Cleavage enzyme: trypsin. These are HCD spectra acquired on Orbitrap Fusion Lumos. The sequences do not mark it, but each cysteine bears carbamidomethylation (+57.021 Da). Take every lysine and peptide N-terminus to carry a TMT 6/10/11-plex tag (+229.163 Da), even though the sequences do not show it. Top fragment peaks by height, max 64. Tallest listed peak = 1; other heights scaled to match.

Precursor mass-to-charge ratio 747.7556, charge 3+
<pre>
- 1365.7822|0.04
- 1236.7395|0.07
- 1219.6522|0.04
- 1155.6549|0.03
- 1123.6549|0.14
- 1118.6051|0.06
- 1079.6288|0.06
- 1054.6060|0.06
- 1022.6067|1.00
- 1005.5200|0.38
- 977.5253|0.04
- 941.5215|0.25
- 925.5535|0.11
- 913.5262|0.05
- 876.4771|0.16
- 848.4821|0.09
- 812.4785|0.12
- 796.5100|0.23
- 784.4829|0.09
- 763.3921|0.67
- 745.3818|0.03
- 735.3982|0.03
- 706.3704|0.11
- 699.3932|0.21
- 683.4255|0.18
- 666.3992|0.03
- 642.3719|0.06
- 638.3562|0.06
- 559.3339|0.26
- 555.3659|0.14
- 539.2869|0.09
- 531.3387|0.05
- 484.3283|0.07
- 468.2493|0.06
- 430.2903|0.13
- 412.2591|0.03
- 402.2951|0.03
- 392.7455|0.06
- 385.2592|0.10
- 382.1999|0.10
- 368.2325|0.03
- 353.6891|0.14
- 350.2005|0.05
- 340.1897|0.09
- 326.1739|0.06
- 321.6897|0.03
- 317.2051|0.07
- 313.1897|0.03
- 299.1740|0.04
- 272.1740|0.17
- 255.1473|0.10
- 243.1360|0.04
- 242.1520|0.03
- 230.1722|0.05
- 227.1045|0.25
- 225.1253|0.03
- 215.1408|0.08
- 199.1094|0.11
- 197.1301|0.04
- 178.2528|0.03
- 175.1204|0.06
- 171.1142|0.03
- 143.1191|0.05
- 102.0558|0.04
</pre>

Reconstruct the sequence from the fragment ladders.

At charge 3+, a precursor m/z of 747.7556 gives a neutral mass of 2240.245 Da.

Take water plus a proton (19.018) as the start and read the y series from the C-terminus:
y1 175.1204: +156.1026 = R
y2 272.1740: +97.0536 = P
y3 385.2592: +113.0852 = L/I
y4 484.3283: +99.0691 = V
y5 555.3659: +71.0376 = A
y6 683.4255: +128.0596 = Q
y7 796.5100: +113.0845 = L/I
y8 925.5535: +129.0435 = E
y9 1022.6067: +97.0532 = P
y10 1123.6549: +101.0482 = T
y11 1236.7395: +113.0846 = L/I
y12 1365.7822: +129.0427 = E
Delta mass, final y ion to intact peptide (MH+): 875.47 = unidentified residues

b ions: N-terminus first, starting mass one proton (1.007):
b1 317.2051: +316.1978 = S with the terminal +229.16
b2 430.2903: +113.0852 = L/I
b3 559.3339: +129.0436 = E
b4 706.3704: +147.0365 = M(+15.99)
b5 763.3921: +57.0217 = G
b6 876.4771: +113.0850 = L/I
b7 1005.5200: +129.0429 = E
b8 1118.6051: +113.0851 = L/I
b9 1219.6522: +101.0471 = T

Spectrum assigned to SLEM(+15.99)GLELTPEIQAVLPR (calc. 2240.229 Da). The mass differences alone cannot distinguish L from I.

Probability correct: 99%
Peak assignments: 102.0558 [immonium E]; 143.1191 [GL-CO internal]; 171.1142 [GL internal]; 175.1204 [y1]; 197.1301 [LT-H2O internal]; 199.1094 [TP internal]; 215.1408 [LT internal]; 225.1253 [LE-H2O internal]; 227.1045 [PE internal]; 230.1722 [tag ion]; 242.1520 [IQ internal]; 243.1360 [LE internal]; 255.1473 [y2-NH3]; 272.1740 [y2]; 299.1740 [QAV internal]; 313.1897 [IQA internal]; 317.2051 [b1]; 340.1897 [PEI internal]; 368.2325 [y3-NH3]; 385.2592 [y3]; 402.2951 [a2]; 412.2591 [IQAV internal]; 430.2903 [b2]; 468.2493 [PEIQ internal]; 484.3283 [y4]; 531.3387 [a3]; 539.2869 [PEIQA internal]; 555.3659 [y5]; 559.3339 [b3]; 638.3562 [PEIQAV internal]; 642.3719 [b4-CH4SO]; 666.3992 [y6-NH3]; 683.4255 [y6]; 699.3932 [b5-CH4SO]; 706.3704 [b4]; 735.3982 [a5]; 745.3818 [b5-H2O]; 763.3921 [b5]; 796.5100 [y7]; 812.4785 [b6-CH4SO]; 848.4821 [a6]; 876.4771 [b6]; 925.5535 [y8]; 941.5215 [b7-CH4SO]; 977.5253 [a7]; 1005.5200 [b7]; 1022.6067 [y9]; 1054.6060 [b8-CH4SO]; 1118.6051 [b8]; 1123.6549 [y10]; 1155.6549 [b9-CH4SO]; 1219.6522 [b9]; 1236.7395 [y11]; 1365.7822 [y12]